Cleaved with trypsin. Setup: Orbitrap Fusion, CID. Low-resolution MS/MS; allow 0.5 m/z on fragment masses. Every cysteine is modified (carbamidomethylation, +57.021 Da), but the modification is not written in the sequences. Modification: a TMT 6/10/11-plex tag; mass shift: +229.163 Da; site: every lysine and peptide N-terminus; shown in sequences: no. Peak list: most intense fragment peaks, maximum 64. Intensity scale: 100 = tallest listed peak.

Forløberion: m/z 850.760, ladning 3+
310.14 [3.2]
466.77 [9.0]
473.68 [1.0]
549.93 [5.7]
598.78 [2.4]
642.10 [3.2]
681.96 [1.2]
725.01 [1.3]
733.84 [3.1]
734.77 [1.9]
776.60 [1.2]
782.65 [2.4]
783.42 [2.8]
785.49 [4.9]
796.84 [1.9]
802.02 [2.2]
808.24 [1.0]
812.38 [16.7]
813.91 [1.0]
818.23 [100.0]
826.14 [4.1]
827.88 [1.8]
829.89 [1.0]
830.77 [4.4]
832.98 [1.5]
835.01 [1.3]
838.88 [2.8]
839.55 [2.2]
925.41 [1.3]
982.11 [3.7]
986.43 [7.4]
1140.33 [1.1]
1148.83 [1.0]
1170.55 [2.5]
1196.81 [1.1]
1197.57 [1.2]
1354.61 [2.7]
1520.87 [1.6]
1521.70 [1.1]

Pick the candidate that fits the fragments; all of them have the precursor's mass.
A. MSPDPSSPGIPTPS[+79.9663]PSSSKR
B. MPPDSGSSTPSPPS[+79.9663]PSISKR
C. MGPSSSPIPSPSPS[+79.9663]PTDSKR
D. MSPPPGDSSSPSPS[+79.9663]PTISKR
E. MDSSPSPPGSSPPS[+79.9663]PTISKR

Answer: C, MGPSSSPIPSPSPS[+79.9663]PTDSKR.

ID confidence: probable, 90%
Identified fragments: 310.14 (y3++), 466.77 (y6++), 598.78 (y8++), 782.65 (y12++), 986.43 (b8), 1170.55 (b10), 1354.61 (b12), 549.93 (y8-H3PO4++), 733.84 (y12-H3PO4++), 838.88 (y14-H3PO4++), 818.23 (precursor-H3PO4+++)